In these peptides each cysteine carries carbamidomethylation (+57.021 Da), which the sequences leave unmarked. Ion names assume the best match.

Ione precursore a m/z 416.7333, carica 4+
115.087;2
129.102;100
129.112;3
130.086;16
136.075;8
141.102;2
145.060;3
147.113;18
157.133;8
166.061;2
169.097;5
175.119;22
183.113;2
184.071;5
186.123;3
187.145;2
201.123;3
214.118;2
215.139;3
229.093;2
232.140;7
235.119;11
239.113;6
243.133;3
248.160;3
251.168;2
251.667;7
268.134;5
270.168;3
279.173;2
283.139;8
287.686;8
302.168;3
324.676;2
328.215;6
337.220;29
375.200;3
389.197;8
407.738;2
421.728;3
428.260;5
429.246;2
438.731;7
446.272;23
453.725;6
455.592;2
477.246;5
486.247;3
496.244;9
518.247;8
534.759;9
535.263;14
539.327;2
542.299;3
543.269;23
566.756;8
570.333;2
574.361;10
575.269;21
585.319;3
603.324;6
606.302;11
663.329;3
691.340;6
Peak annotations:
- y1-H2O, 129.10
- y1-NH3, 130.09
- a2, 145.06
- y1, 147.11
- b5++, 268.13
- y5-NH3++, 279.17
- b3-H2O, 283.14
- y5++, 287.69
- b6++, 324.68
- y6++, 337.22
- b7++, 389.20
- y4-H2O, 428.26
- y4-NH3, 429.25
- b8++, 438.73
- y4, 446.27
- int(PHIE), 477.25
- b9++, 496.24
- b5, 535.26
- y5, 574.36
- int(PHIEVD), 691.34
Peptide: N(+0.98)GKPHIEVDVKGNKK
Posterior probability: 95%
Next best: n/a
PTMs: deamidation on N1; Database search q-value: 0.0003; Observed mass: 1662.904 Da

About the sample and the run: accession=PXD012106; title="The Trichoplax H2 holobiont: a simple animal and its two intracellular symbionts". Sample: Trichoplax sp. H2. The sample: material: whole animals. Proteins were cut into peptides with trypsin. Tandem mass spectra were obtained on Q Exactive by means of HCD fragmentation.